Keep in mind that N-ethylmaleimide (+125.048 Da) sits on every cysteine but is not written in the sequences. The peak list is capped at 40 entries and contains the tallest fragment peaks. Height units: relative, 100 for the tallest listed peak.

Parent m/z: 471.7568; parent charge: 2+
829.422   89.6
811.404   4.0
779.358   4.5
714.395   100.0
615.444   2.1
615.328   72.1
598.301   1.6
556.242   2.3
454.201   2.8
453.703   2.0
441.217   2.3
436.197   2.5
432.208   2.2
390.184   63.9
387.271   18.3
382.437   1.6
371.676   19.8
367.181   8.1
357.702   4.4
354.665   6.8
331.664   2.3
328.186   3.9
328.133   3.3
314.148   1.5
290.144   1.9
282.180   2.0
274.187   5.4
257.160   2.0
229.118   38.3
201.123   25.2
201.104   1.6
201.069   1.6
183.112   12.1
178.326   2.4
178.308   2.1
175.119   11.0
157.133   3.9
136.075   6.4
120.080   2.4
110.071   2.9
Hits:
  LDVCLVR, probability 0.99
PTMs: only the fixed ones | Formula: C41H71N11O12S | Precursor mass error: -1.5 ppm | Intensity explained: 71% | Bond coverage: 6 of 6 | Neutral mass: 941.499 Da
What each peak is:
m/z 175.12: y1
m/z 274.19: y2
m/z 387.27: y3
m/z 615.33: y4
m/z 714.40: y5
m/z 357.70: y5 2+
m/z 829.42: y6
m/z 229.12: b2
m/z 328.19: b3
m/z 556.24: b4
m/z 257.16: y2-NH3
m/z 598.30: y4-NH3
m/z 811.40: y6-H2O
m/z 201.12: a2
m/z 328.13: internal VC
m/z 441.22: internal VCL

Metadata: Species listed for the study: Yarrowia lipolytica and Rhodotorula toruloides. The sample: strain: IFO0880; material: cells; method: label-free data-dependent acquisition, Orbitrap Fusion Lumos. The proteins underwent trypsin digestion. Fragmented by HCD.